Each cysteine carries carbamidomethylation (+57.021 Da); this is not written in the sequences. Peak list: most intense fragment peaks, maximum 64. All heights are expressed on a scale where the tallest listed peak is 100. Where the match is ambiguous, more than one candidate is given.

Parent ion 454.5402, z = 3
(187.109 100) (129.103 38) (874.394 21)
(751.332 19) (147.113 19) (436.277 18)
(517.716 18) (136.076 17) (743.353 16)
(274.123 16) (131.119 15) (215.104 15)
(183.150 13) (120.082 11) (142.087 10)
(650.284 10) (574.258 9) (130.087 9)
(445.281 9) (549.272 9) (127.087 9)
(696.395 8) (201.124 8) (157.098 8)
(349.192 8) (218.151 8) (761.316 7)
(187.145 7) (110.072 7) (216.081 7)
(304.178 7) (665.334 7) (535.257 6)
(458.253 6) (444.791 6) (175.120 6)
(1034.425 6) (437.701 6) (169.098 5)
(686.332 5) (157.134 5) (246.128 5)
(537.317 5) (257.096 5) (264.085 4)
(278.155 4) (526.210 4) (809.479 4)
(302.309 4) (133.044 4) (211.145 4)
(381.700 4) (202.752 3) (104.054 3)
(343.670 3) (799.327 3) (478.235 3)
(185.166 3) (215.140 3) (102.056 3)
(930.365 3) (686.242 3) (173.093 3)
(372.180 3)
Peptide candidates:
* DVLCMGHAEMAK (confident)
Mods: only the fixed ones
Theoretical neutral mass: 1360.5938 Da
Explained intensity: 55%
Bond coverage: 10 of 11
Protein: 6-phosphogluconate dehydrogenase, decarboxylating (PGD, A0A3S5ZPM3)
Protein positions: 283-294
Organism: Bos taurus
Observed mass: 1360.599 Da
Residues whose order the peaks leave open: D1-V2
Annotation: 102.056: immonium E | 104.054: immonium M | 110.072: immonium H | 129.103: y1-18 | 130.087: y1-17 | 133.044: immonium C(cam) | 147.113: y1 | 187.109: a2 | 201.124: y2-17 | 215.104: b2 | 218.151: y2 | 246.128: int. LC-28 | 274.123: int. LC | 343.670: y6^2+ | 349.192: y3 | 372.180: y7^2+ | 437.701: y8^2+ | 478.235: y4 | 517.716: y9^2+ | 549.272: y5 | 574.258: y10^2+ | 686.332: y6 | 743.353: y7 | 874.394: y8 | 1034.425: y9

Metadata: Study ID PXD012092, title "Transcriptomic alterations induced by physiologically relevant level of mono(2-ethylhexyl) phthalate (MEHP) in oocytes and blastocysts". Species of origin: Bos taurus. Recorded for this sample: material: in vitro matured oocytes (pool of 200). The proteins had been digested by trypsin. Instrument | Q Exactive.